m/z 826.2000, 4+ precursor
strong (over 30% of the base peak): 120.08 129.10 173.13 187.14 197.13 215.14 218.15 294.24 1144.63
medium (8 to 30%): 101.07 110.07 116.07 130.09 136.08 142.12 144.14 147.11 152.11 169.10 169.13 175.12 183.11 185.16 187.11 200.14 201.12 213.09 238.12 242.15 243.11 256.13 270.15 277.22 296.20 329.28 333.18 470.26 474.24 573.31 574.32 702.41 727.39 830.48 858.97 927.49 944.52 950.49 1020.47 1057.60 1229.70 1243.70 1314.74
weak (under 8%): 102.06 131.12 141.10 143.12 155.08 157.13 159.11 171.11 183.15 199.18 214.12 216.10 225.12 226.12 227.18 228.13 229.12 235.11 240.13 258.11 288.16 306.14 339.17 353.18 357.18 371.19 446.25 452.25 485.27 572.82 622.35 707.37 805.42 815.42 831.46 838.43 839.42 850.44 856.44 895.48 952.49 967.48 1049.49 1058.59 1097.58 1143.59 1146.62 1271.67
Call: LTVSSLQESGLKVNQPASFAVSLNGAKGAIDAK via the M+1 peak (70%); or LTVSSLQ(deam)ESGLKVNQPASFAVSLNGAKGAIDAK (10%); or other (20%)
From protein: Filamin-A (FLNA, P21333) | Location: 2335-2367
Assigned peaks for the first candidate: 101.07 Q immonium, 102.06 E immonium, 120.08 F immonium, 129.10 y1-H2O, 130.09 y1-NH3, 147.11 y1, 187.14 a2, 197.13 b2-H2O, 200.14 y2-H2O, 201.12 y2-NH3, 215.14 b2, 218.15 y2, 238.12 internal PAS-H2O, 242.15 internal GAI, 243.11 internal NGA, 256.13 internal PAS, 270.15 internal TVS-H2O, 288.16 internal TVS, 296.20 b3-H2O, 306.14 internal ASF, 333.18 y3, 353.18 internal LQE-H2O, 357.18 internal GAID, 371.19 internal LQE, 470.26 b5-H2O, 474.24 internal PASFA, 572.82 y12++, 574.32 y6, 622.35 b12++, 702.41 y7, 830.48 y9, 850.44 y18-NH3++, 858.97 y18++, 927.49 b9-H2O, 944.52 y10, 1057.60 y11, 1097.58 b11-H2O, 1144.63 y12, 1243.70 b12, 1314.74 y14

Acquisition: The sample was obtained from Homo sapiens. The sample: material: peripheral blood mononuclear cells; treatment: inflammatory stimulation; extract: nuclear proteins; method: Q Exactive LC-MS/MS. Digest: trypsin. Fragmentation used: HCD.